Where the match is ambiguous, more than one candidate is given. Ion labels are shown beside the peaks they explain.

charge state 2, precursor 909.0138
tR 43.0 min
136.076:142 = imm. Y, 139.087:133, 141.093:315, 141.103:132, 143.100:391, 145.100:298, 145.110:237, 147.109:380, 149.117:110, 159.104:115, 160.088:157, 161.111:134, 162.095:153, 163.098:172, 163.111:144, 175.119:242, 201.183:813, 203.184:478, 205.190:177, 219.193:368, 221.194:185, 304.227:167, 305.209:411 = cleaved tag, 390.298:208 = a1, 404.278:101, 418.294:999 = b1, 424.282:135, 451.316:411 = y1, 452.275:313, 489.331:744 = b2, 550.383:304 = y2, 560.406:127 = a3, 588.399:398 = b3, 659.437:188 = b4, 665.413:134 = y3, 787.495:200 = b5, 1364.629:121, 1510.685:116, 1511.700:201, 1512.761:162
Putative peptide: (itraq8)-IAVAQYSDDVK(itraq8)
Conf.: very strong, 99%
Next best: none found
Mods: an iTRAQ 8-plex tag on the N-terminus and an iTRAQ 8-plex tag on K11
Monoisotopic mass: 1816.0192 Da
Intensity explained: 40%
Bonds covered: 8 of 10
Precursor neutral mass: 1816.013 Da
Order not fixed by the main ion series: Y6-D8

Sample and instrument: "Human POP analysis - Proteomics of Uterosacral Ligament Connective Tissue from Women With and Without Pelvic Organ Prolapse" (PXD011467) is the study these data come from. Organism(s): Homo sapiens. Sample details: material: uterosacral ligament connective tissue. Cleavage enzyme: trypsin. These spectra were measured on Q Exactive.